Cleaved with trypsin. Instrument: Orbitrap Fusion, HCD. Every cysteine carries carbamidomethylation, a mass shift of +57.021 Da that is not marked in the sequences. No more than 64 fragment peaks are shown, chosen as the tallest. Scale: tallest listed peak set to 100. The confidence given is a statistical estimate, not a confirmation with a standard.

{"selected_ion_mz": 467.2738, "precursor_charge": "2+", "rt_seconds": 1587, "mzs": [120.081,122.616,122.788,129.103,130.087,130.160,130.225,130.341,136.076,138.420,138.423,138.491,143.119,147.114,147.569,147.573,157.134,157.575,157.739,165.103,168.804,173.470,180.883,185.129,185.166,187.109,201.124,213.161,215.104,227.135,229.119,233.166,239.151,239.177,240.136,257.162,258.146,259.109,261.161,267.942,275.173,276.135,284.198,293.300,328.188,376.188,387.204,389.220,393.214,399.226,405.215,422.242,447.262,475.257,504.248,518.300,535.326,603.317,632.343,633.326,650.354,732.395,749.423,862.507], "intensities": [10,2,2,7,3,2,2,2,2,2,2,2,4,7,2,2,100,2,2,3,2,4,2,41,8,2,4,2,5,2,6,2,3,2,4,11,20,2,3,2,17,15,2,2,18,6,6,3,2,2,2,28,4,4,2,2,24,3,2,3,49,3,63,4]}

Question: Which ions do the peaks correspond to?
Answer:
* 147.114 = y1 +K
* 275.173 = y2 +Q
* 422.242 = y3 +F
* 535.326 = y4 +I
* 650.354 = y5 +D
* 749.423 = y6 +V
* 862.507 = y7 +L
* 185.129 = b2 +AL
* 284.198 = b3 +V
* 399.226 = b4 +D
* 129.103 = y1-H2O
* 130.087 = y1-NH3
* 257.162 = y2-H2O
* 258.146 = y2-NH3
* 405.215 = y3-NH3
* 518.300 = y4-NH3
* 632.343 = y5-H2O
* 633.326 = y5-NH3
* 732.395 = y6-NH3
* 157.134 = a2
* 185.166 = internal-LV-CO
* 187.109 = internal-VD-CO
* 201.124 = internal-DI-CO
* 213.161 = internal-LV
* 215.104 = internal-VD
* 229.119 = internal-DI
* 233.166 = internal-IF-CO
* 261.161 = internal-IF
* 276.135 = internal-FQ
* 328.188 = internal-LVD
* 376.188 = internal-DIF
* 389.220 = internal-IFQ
* 475.257 = internal-VDIF
* 504.248 = internal-DIFQ
* 120.081 = immonium F

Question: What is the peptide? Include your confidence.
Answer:
- ALVDIFQK (prob. 99%)

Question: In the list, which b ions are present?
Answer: b2, b3 and b4.